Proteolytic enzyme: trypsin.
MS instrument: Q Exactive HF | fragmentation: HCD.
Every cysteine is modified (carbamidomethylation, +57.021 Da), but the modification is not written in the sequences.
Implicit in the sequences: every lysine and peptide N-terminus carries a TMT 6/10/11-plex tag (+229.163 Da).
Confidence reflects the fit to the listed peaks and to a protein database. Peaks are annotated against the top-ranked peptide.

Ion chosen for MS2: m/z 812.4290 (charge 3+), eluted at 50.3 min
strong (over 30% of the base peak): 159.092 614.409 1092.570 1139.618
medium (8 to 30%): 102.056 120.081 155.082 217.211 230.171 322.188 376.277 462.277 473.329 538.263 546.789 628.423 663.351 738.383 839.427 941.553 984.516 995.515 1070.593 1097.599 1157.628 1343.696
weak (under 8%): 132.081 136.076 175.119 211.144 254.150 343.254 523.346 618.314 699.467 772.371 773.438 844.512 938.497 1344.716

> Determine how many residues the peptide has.
Its length is 20 residues.

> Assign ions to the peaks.
y1 at 175.119; y2 at 322.188; y4 at 538.263; y6 at 738.383; y7 at 839.427; y8 at 938.497; y9 at 995.515; y10 at 1092.570; y10++ at 546.789; b1 at 343.254; b4 at 614.409; b7 at 941.553; b8 at 1070.593; b9 at 1157.628; b10 at 1343.696; b9-H2O at 1139.618; internal PG at 155.082; internal PGV at 254.150; imm(E) at 102.056; imm(F) at 120.081; imm(W) at 159.092; cleaved tag at 230.171

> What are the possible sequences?
LLGTPTEESWPGVTSISEFR (prob. 99%)

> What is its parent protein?
Cyclin-dependent kinase 18 (Cdk18, O35832), residues 333 to 352.

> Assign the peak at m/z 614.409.
At m/z 614.409: b4, corresponding to the first 4 residues (LLGT), charge 1+.

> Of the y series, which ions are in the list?
y1, y2, y4, y6, y7, y8, y9 and y10.